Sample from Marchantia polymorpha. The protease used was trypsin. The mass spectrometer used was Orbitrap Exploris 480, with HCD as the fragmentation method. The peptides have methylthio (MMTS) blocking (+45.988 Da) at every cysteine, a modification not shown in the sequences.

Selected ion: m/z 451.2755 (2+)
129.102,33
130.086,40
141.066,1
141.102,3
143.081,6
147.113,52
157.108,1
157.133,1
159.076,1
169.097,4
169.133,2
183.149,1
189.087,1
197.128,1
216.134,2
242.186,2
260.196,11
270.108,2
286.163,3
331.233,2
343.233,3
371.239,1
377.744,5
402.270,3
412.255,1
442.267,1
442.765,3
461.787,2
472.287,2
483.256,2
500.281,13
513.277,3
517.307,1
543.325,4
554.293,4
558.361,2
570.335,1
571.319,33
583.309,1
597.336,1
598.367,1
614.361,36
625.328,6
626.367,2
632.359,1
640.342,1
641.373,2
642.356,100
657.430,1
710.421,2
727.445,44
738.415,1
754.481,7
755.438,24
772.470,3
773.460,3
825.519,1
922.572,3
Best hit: RLTEAAIK [likely, 80%]; RLTEAALK [unlikely, 15%]
The I/L forms fit the peaks equally well.
Observed mass: 900.536 Da
Assignments for the first candidate: y1-H2O (129.102); y1-NH3 (130.086); int(AA) (143.081); y1 (147.113); y2-H2O (242.186); y2 (260.196); b5++ (286.163); y3 (331.233); b3 (371.239); y4 (402.270); precursor-H2O++ (442.267); precursor-NH3++ (442.765); a4 (472.287); b4-NH3 (483.256); b4 (500.281); a5 (543.325); b5-NH3 (554.293); b5 (571.319); a6 (614.361); b6-NH3 (625.328); y6 (632.359); b6 (642.356); a7 (727.445); b7-NH3 (738.415); b7 (755.438)